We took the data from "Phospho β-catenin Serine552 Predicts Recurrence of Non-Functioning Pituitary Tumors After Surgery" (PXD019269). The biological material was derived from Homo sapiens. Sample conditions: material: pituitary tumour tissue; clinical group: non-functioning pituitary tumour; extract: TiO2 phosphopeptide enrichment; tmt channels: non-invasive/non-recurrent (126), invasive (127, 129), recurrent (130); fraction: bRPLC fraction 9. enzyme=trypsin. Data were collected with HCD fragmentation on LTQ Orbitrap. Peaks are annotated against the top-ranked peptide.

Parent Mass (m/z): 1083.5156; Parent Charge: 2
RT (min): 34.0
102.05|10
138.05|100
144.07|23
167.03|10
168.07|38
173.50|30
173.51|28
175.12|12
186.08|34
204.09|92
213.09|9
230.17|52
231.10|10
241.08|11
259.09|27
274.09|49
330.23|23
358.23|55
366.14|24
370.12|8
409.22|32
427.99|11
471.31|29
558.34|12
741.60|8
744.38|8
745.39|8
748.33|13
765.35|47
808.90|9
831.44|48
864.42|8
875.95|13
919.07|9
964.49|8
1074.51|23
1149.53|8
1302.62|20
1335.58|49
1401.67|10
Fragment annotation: 102.05: Imm-E | 175.12: y(1) | 230.17: tag ion | 330.23: a(1) | 358.23: b(1) | 409.22: y(3) | 471.31: b(2) | 558.34: b(3) | 748.33: y(7)-NH3 | 765.35: y(7) | 831.44: b(6) | 864.42: y(8) | 1074.51: b(9) | 1149.53: y(11) | 1302.62: b(11) | 1335.58: y(13) | 1401.67: b(12)
Candidates:
#1 [TMT6plex]-QISGTDGEGNNVPSGDFSR [99%]
Modifications: a TMT 6/10/11-plex tag on the N-terminus | Molecular formula: C86[13C]4H141N26[15N]O35 | Theoretical neutral mass: 2165.0188 Da | Precursor error: -1.0 ppm | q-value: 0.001 | Protein's organism: Homo sapiens | Neutral mass: 2165.017 Da | Order not shown by the fragments: G4-D6, G7-E8, P13-D16, F17-S18